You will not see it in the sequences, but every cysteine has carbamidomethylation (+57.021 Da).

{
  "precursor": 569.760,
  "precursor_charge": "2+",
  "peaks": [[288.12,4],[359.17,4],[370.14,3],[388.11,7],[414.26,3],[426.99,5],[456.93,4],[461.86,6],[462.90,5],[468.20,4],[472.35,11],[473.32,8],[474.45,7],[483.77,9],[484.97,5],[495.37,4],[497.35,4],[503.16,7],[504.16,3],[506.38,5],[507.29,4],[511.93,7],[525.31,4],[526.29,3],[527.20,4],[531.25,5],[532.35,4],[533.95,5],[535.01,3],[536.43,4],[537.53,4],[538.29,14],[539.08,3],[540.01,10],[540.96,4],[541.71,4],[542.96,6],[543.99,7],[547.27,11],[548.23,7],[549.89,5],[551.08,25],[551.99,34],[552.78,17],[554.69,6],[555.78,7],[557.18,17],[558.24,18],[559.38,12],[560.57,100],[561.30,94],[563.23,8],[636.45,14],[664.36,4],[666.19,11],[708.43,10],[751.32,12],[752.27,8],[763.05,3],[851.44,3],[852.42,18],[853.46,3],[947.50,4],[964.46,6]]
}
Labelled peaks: 288.12 y2 | 359.17 y3 | 370.14 b4-H2O | 388.11 b4 | 473.32 y4 | 483.77 y8++ | 503.16 b5 | 560.57 p-H2O++ | 636.45 y5 | 666.19 b6 | 751.32 y6 | 851.44 b8 | 852.42 y7 | 853.46 y7 iso1 | 964.46 b9
Ranked matches:
  DGNTDYNAIR (prob. 99%)
Mods: none
Molecular formula: C46H71N15O19
Theoretical neutral mass: 1137.5051 Da
Share of listed intensity explained: 32%
Cleavages seen: 8 of 9
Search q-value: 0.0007
Protein's organism: Ceratopteris richardii
Measured neutral mass: 1137.505 Da

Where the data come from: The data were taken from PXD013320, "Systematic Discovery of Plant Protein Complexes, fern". The biological material was derived from Ceratopteris richardii. Recorded for this sample: run type: fraction series; material: frond extract; extract: native extract, size exclusion chromatography. Digest: trypsin. These spectra were measured on Orbitrap Fusion. Expect fragment mass errors of up to 0.5 m/z.